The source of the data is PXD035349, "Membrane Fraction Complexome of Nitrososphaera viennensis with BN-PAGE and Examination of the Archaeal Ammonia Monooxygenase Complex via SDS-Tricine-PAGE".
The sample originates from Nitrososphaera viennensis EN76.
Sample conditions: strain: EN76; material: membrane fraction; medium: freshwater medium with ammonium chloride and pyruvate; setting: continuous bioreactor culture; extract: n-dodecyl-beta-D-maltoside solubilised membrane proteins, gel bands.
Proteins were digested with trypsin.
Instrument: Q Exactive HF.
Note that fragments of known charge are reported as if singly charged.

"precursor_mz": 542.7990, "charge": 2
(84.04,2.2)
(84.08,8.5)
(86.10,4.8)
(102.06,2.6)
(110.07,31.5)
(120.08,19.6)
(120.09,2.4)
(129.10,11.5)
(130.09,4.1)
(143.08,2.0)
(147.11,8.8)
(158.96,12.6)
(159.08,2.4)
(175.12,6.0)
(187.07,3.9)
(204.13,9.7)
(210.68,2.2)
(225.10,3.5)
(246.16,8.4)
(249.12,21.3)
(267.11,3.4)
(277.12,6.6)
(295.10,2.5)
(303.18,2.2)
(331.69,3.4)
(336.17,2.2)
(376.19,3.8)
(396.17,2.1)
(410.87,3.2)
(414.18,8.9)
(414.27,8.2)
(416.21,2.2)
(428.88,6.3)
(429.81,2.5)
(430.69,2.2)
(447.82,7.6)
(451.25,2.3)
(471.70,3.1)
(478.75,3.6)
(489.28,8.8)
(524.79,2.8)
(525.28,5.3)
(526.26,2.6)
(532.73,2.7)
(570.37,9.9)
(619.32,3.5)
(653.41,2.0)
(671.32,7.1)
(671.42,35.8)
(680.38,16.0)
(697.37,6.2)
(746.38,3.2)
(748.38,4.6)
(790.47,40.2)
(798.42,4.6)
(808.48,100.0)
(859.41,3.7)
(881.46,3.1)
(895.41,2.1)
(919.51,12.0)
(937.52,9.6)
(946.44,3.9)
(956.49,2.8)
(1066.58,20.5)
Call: FEHTRPLGK (very strong)
Elemental formula: C49H77N15O13
Precursor mass error: +0.8 ppm
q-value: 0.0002
Protein: Glycosyltransferase 2-like domain-containing protein (NVIE_008700, A0A060HPF0)
Location: 186-194
Species: Nitrososphaera viennensis
Stretches of unproven order: P6-L7
Peak identities: 147.11 = y1; 204.13 = y2; 414.27 = y4; 570.37 = y5; 671.42 = y6; 808.48 = y7; 937.52 = y8; 277.12 = b2; 414.18 = b3; 671.32 = b5; 336.17 = b5^2+; 881.46 = b7; 129.10 = y1-H2O; 130.09 = y1-NH3; 653.41 = y6-H2O; 790.47 = y7-H2O; 919.51 = y8-H2O; 396.17 = b3-H2O; 249.12 = a2; 267.11 = internal-EH; 84.04 = imm(E-H2O); 84.08 = imm(K-NH3); 86.10 = imm(L/I); 102.06 = imm(E); 110.07 = imm(H); 120.08 = imm(F)